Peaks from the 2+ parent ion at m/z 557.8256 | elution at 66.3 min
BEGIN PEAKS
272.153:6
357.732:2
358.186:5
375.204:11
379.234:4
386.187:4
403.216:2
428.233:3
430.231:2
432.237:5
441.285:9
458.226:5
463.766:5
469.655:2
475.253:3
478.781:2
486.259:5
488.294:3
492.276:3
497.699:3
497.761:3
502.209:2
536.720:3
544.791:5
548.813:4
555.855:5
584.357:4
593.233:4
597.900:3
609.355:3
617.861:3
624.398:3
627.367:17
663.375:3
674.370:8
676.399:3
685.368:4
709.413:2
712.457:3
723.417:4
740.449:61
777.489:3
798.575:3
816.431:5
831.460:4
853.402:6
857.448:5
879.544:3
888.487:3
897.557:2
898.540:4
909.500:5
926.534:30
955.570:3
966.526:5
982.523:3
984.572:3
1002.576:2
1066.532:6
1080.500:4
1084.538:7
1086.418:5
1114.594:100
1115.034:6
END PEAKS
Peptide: KLAQWLWGL (99%)
Modified residues: none | Elemental formula: C56H83N13O11 | Theoretical neutral mass: 1113.6335 Da | Mass error: +2.8 ppm | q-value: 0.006 | Protein match: Dolichol-phosphate mannosyltransferase subunit 3 (DPM3, Q9P2X0) | Protein positions: 3-11 | Organism: Homo sapiens | Precursor neutral mass: 1113.637 Da | Stretches of unproven order: K1-Q4
Peak assignments: 375.204 is y3 | 488.294 is y4 | 674.370 is y5 | 441.285 is b4 | 627.367 is b5 | 740.449 is b6 | 926.534 is b7 | 463.766 is b7^2 | 492.276 is b8^2 | 609.355 is b5-H2O | 723.417 is b6-NH3 | 909.500 is b7-NH3 | 966.526 is b8-NH3 | 712.457 is a6 | 898.540 is a7 | 548.813 is p-H2O^2 | 386.187 is int(AQW) | 428.233 is int(QWL) | 486.259 is int(WLW)

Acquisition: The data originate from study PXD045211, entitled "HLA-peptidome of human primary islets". Species sampled: Homo sapiens. Islets lysed by bead beating in IGEPAL buffer; HLA-I complexes immunoprecipitated with W6/32 beads, peptides acid-eluted, 5 kDa filtered, C18 cleaned; nanoElute Aurora C18 60 min gradient on timsTOF SCP, DDA-PASEF. Sample details: material: pancreatic islets; clinical group: non-diabetic donor; treatment: none (untreated); extract: HLA class I-bound peptides (W6/32 immunoprecipitation). Digestion: none; peptides measured without protease treatment. The instrument used was timsTOF SCP.